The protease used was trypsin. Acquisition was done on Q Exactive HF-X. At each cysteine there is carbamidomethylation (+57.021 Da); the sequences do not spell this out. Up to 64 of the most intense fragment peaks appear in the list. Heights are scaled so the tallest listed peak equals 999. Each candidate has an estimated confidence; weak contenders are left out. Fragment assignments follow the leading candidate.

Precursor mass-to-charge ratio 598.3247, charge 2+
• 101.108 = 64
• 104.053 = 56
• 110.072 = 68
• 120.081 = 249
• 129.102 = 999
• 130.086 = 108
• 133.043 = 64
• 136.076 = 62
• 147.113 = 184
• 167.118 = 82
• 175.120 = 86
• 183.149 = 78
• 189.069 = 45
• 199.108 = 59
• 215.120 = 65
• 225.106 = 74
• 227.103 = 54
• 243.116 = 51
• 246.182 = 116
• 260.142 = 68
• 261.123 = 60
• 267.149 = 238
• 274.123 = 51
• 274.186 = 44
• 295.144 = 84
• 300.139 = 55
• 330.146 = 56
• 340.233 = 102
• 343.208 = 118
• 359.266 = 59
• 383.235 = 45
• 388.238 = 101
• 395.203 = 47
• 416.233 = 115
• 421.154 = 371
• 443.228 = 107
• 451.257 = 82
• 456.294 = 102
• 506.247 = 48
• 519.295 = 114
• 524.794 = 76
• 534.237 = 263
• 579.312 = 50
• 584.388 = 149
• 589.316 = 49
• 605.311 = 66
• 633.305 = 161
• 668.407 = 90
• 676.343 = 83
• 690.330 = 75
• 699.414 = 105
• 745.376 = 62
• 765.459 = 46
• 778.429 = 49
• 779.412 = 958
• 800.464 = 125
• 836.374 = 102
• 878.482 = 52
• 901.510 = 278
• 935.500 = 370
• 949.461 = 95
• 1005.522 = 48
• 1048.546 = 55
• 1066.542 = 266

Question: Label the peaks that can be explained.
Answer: 901.510 (y(8)), 120.081 (immonium F), 267.149 (a(2)), 584.388 (y(5)), 800.464 (y(7)), 343.208 (y(3)), 699.414 (y(6)), 456.294 (y(4)), 175.120 (y(1)), 295.144 (b(2)), 451.257 (y(8)^2), 524.794 (y(9)^2), 101.108 (immonium K), 589.316 (precursor-H2O^2)

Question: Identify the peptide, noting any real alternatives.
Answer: FFTTDKLPAR - 0.99
Another precursor seems to contribute: KMGVPYCIVK (2+, m/z 597.82): 147.113 (y(1)), 246.182 (y(2)), 260.142 (b(2)), 359.266 (y(3)), 416.233 (b(4)), 519.295 (y(4)), 779.412 (y(6)), 836.374 (b(7)), 878.482 (y(7)), 935.500 (y(8)), 949.461 (b(8)), 1066.542 (y(9))